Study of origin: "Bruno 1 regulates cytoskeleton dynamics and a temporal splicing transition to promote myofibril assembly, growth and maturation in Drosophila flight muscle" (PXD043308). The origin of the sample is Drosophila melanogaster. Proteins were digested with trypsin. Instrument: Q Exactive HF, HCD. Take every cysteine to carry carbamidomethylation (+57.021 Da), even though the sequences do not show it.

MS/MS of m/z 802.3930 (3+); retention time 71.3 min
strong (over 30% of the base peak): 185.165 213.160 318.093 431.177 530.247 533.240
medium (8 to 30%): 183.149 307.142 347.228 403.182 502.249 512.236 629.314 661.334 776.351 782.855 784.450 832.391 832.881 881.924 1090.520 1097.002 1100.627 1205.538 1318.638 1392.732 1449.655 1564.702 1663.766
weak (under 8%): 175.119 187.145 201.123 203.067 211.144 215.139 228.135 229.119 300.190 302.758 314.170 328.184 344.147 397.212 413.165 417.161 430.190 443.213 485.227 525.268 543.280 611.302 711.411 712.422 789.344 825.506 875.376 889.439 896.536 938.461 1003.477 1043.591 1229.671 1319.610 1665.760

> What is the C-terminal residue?
Lysine, K.

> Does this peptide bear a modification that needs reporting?
Nope.

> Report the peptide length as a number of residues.
Its length is 21 residues.

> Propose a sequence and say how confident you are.
LVSDDLVVDMIDSNLDKPECK (99%)

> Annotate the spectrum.
a2+ = 185.165 | internal DL-CO = 201.123 | internal SD = 203.067 | b2+ = 213.160 | internal NL = 228.135 | internal DL = 229.119 | b3+ = 300.190 | y2+ = 307.142 | internal VVD = 314.170 | internal SDD = 318.093 | internal DLV = 328.184 | internal DDL = 344.147 | b4-H2O+ = 397.212 | internal VSDD = 417.161 | internal IDSN = 430.190 | internal SDDL = 431.177 | internal DDLV = 443.213 | y8++ = 502.249 | b5-H2O+ = 512.236 | b5+ = 530.247 | y4+ = 533.240 | y5+ = 661.334 | y6+ = 776.351 | y13++ = 782.855 | y14++ = 832.391 | y15++ = 881.924 | y7+ = 889.439 | y16++ = 938.461 | y8+ = 1003.477 | y9+ = 1090.520 | y19++ = 1097.002 | y10+ = 1205.538 | y11+ = 1318.638 | y12+ = 1449.655 | y13+ = 1564.702 | y14+ = 1663.766

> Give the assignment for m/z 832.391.
m/z 832.391 represents y14++, namely the last 14 residues (VDMIDSNLDKPECK), charge 2+.

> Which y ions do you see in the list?
y2, y4, y5, y6, y7, y8, y9, y10, y11, y12, y13, y14, y15, y16 and y19.

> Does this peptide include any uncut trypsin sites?
None.